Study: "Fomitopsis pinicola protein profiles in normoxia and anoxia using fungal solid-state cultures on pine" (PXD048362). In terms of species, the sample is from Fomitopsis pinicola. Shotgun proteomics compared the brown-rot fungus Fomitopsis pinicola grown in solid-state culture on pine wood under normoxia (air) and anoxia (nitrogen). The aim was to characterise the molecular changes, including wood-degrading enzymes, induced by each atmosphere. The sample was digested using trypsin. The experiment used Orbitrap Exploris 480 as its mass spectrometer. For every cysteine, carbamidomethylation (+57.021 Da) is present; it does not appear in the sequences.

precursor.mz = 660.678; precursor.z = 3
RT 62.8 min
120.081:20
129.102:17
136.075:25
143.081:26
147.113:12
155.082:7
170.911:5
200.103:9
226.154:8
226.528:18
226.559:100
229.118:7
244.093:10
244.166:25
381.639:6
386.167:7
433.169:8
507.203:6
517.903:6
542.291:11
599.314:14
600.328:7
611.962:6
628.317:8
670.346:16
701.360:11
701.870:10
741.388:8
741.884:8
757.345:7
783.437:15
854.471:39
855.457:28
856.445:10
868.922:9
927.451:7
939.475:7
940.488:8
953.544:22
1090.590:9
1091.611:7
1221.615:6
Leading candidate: AAQDLYDLHVALAGPSNPK (0.99)
Mods: none
Formula: C88H138N24O28
Theoretical neutral mass: 1979.0112 Da
Share of listed intensity explained: 56%
Backbone bonds with an ion: 13 of 18
Protein match: Choline/carnitine acyltransferase domain-containing protein (FOMPIDRAFT_1117071, S8EDA4)
Location: 611-629
Order not shown by the fragments: Y6-L8, P15-N17
Assignments: y1-H2O 129.102, imm(Y) 136.075, b2 143.081, y1 147.113, internal GP 155.082, internal AQ 200.103, y2-H2O 226.154, internal DL 229.118, internal QD 244.093, y2 244.166, b4 386.167, y5 542.291, y6 599.314, y7 670.346, y14(2+) 741.388, y14(2+) 13C 741.884, y8 783.437, y9 854.471, y16(2+) 855.457, b17(2+) 868.922, y10 953.544, y11 1090.590